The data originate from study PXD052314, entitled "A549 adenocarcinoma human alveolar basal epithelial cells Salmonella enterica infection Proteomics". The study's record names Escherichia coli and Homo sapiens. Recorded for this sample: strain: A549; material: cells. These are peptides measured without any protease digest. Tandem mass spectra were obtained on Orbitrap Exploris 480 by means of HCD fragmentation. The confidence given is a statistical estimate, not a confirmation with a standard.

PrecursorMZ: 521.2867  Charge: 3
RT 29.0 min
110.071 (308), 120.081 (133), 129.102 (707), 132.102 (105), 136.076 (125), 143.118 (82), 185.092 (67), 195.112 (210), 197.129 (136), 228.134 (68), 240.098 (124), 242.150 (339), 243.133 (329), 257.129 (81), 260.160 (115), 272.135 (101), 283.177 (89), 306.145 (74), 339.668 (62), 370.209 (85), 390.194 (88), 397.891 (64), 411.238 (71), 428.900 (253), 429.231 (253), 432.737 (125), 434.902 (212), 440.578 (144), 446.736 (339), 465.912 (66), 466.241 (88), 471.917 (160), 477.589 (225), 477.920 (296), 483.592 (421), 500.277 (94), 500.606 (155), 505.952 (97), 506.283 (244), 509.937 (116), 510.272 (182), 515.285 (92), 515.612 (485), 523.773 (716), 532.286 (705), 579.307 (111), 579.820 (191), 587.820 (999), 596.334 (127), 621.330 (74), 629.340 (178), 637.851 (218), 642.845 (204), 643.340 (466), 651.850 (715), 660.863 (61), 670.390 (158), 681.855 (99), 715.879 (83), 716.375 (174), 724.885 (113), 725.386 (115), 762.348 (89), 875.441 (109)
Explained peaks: 132.102 is y1 | 260.160 is y2 | 670.390 is y6 | 272.135 is b2 | 339.668 is b5++ | 390.194 is b6++ | 446.736 is b7++ | 523.773 is b9++ | 587.820 is b10++ | 651.850 is b11++ | 715.879 is b12++ | 242.150 is y2-H2O | 243.133 is y2-NH3 | 370.209 is y3-H2O | 762.348 is b6-NH3 | 875.441 is b7-NH3 | 579.307 is b10-NH3++ | 642.845 is b11-H2O++ | 643.340 is b11-NH3++ | 515.285 is prec-H2O+++ | 515.612 is prec-NH3+++ | 283.177 is internal PGK | 411.238 is internal PGKQ | 136.076 is imm. Y
Proposed peptide: RDYSRTIPGKQQL (prob. 0.99)
Bond coverage: 8 of 12 | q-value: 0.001 | Protein: T-complex protein 1 subunit eta (CCT7, Q99832) | Species: Homo sapiens | Stretches of unproven order: R1-D2, Y3-R5, P8-G9